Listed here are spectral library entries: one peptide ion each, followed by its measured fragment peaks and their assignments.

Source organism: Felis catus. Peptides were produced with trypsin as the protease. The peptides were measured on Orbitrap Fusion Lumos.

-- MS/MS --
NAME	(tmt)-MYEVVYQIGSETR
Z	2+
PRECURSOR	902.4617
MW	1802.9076
|peak_mz|rel_int|assignment|
|:-:|:-:|:-:|
|110.071|60||
|112.087|53|immonium R-NH3|
|136.075|239|immonium Y|
|158.092|61|y1-NH3|
|175.118|283|y1|
|188.159|61||
|227.102|50||
|230.170|980|cleaved tag|
|259.140|104|y2-NH3|
|276.166|603|y2|
|283.144|42||
|292.129|124|int. YQ|
|293.112|56|int. YE|
|333.215|346|a1|
|361.210|622|b1|
|391.197|60|int. VYQ|
|392.181|43|int. YEV|
|473.327|57||
|475.213|45|y4-NH3|
|496.279|102|a2|
|501.286|148||
|507.759|57||
|514.223|47||
|524.273|317|b2|
|532.235|90|y5-NH3|
|549.263|160|y5|
|614.370|89||
|625.320|179|a3|
|645.319|78|y6-NH3|
|653.315|999|b3|
|662.345|110|y6|
|713.436|104||
|724.388|114|a4|
|752.383|863|b4|
|773.378|88|y7-NH3|
|790.402|175|y7|
|823.455|76|a5|
|844.478|50||
|845.435|143||
|851.451|982|b5|
|871.443|56||
|880.446|169||
|887.458|52||
|893.454|376|precursor-H2O++|
|893.944|64|precursor-NH3++|
|953.465|449|y8|
|959.504|325||
|986.520|75|a6|
|1014.512|432|b6|
|1031.539|114||
|1052.533|513|y9|
|1114.576|86|a7|
|1142.571|484|b7|
|1151.602|482|y10|
|1255.653|144|b8|
|1280.641|376|y11|
|1312.673|64|b9|
|1443.703|720|y12|
|1528.752|45|b11|
|1574.744|299||
|1628.752|102||
|1645.778|442||
|1646.778|545||
|1649.788|381||
Confidence in the match: 0.99

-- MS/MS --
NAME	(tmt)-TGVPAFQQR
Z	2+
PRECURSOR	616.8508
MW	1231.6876
|peak_mz|rel_int|assignment|
|:-:|:-:|:-:|
|101.071|83|immonium Q|
|105.694|54||
|109.976|49||
|110.071|323||
|110.074|52||
|110.165|60||
|115.086|74||
|116.070|59||
|120.080|262|immonium F|
|135.957|70||
|137.887|63||
|140.068|65||
|141.102|71||
|148.784|70||
|156.783|91||
|158.092|84|y1-NH3|
|175.118|387|y1|
|183.007|83||
|193.797|78||
|226.478|108||
|230.170|854|cleaved tag|
|236.902|79||
|237.569|85||
|248.180|351||
|286.151|99|y2-NH3|
|297.006|92||
|298.690|127||
|303.222|91|a1|
|331.219|131|b1|
|333.189|94||
|376.275|246||
|388.239|277|b2|
|459.312|332|a3|
|487.307|830|b3|
|490.318|114||
|507.531|109||
|584.849|179||
|608.346|119||
|628.222|90||
|655.396|503|b5|
|729.366|166|y6-NH3|
|746.392|586|y6|
|802.464|358|b6|
|830.472|133||
|865.438|115||
|902.485|229|y8|
|1003.529|323||
|1058.563|140||
|1075.566|999||
|1078.571|632||
Confidence in the match: 0.99

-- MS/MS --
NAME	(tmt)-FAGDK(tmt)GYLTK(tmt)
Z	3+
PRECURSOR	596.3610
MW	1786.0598
|peak_mz|rel_int|assignment|
|:-:|:-:|:-:|
|110.071|49||
|175.119|46||
|175.156|41||
|188.159|33||
|201.124|40||
|230.170|581|cleaved tag|
|248.181|51||
|343.254|48||
|349.244|86|a1|
|376.276|274|y1|
|377.239|189|b1|
|430.291|30||
|433.297|67||
|448.274|31|b2|
|477.323|30|y2|
|478.287|66||
|489.359|33||
|500.849|45||
|517.809|42|b6++|
|520.945|30||
|535.306|48||
|564.381|262||
|574.368|48||
|578.351|66|int. K(tmt)GY|
|581.685|44||
|584.380|289|y6++|
|585.339|82||
|586.413|256||
|587.371|47||
|590.358|39|precursor-H2O+++|
|590.409|44|y3|
|599.338|83|b7++|
|602.324|39||
|606.345|157||
|620.324|171|b4|
|623.729|54||
|641.888|35|y7++|
|644.923|31||
|645.378|43||
|655.881|60|b8++|
|657.446|47||
|661.417|46||
|670.407|69|y8++|
|684.392|33||
|698.464|32||
|705.921|132|y9++|
|714.472|106||
|718.776|78||
|755.790|34||
|756.459|72||
|779.454|178||
|807.472|48||
|810.490|37|y5|
|814.974|302||
|815.476|999||
|962.586|84||
|1010.626|87||
|1012.642|32||
|1034.619|271||
|1035.620|283||
|1037.630|267||
|1253.707|51||
|1472.820|120||
|1476.832|45||
Confidence in the match: 0.99

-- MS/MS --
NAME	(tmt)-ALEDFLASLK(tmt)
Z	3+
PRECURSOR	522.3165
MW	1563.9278
|peak_mz|rel_int|assignment|
|:-:|:-:|:-:|
|101.071|23||
|102.055|44|immonium E|
|104.053|46||
|110.071|74||
|120.080|378|immonium F|
|138.733|23||
|151.622|25||
|154.303|24||
|158.091|26||
|158.438|26||
|159.091|31||
|159.859|31||
|173.128|46||
|175.119|83||
|178.236|228||
|185.883|25||
|194.082|25||
|229.130|31||
|230.170|155|cleaved tag|
|259.107|31||
|262.119|40||
|301.207|56|b1|
|311.394|33||
|359.214|36||
|376.276|646|y1|
|400.275|64||
|414.292|70|b2|
|438.064|33||
|446.283|33||
|451.751|54||
|462.246|61||
|463.261|36||
|465.750|59||
|489.360|229|y2|
|508.291|38||
|519.304|37||
|543.333|77|b3|
|547.344|170||
|556.366|53||
|576.391|476|y3|
|586.374|39||
|588.354|39||
|629.418|62|y4-H2O|
|632.432|42||
|646.368|98||
|647.429|342|y4|
|651.859|48||
|658.361|987|b4|
|660.428|168||
|687.424|53||
|745.367|47||
|746.374|94||
|760.516|38|y5|
|775.407|111||
|777.431|89|a5|
|787.460|57||
|791.468|87||
|805.428|999|b5|
|819.274|36||
|859.459|159||
|906.444|59||
|918.514|103|b6|
|991.543|37||
|1058.569|52|b8-H2O|
Confidence in the match: 0.99

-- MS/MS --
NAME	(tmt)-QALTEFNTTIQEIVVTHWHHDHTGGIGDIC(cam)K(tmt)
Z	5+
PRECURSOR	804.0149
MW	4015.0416
|peak_mz|rel_int|assignment|
|:-:|:-:|:-:|
|102.055|133|immonium E|
|110.071|105|immonium H|
|120.080|481|immonium F|
|133.043|91|immonium C(cam)|
|178.238|105||
|185.091|81||
|187.144|72||
|216.097|100|int. NT|
|230.170|296|cleaved tag|
|242.150|67|int. IQ|
|258.108|131|int. QE|
|262.118|80|int. FN|
|358.229|112|b1|
|371.192|101|int. IQE|
|376.275|543|y1|
|377.718|94||
|429.265|268|b2|
|489.359|113||
|536.306|587|y2|
|542.350|460|b3|
|558.797|145||
|576.391|240||
|591.303|72||
|600.313|84||
|600.816|133||
|625.387|198|b4-H2O|
|643.397|345|b4|
|647.429|245||
|649.389|273|y3|
|720.343|321||
|744.446|81|a5|
|746.496|92||
|760.876|83|y12-H2O++|
|767.052|69||
|770.387|66||
|772.439|999|b5|
|799.338|113||
|821.437|388|y5|
|822.998|101||
|823.331|694||
|838.413|121|y13++|
|838.913|155|y13++ 13C|
|878.437|85||
|884.441|109||
|890.445|108||
|919.507|359|b6|
|928.143|86||
|930.479|224||
|931.462|99||
|931.950|115||
|999.982|122|y15++|
|1033.549|225|b7|
|1048.563|190|y8|
|1050.502|218|y16++|
|1061.517|82||
|1100.038|150|y17++|
|1100.541|278|y17++ 13C|
|1142.502|91||
|1149.586|171||
|1150.071|215||
|1217.625|89|b9-H2O|
|1270.635|71|y20++|
|1286.671|97|y10|
|1326.654|85||
Confidence in the match: 0.99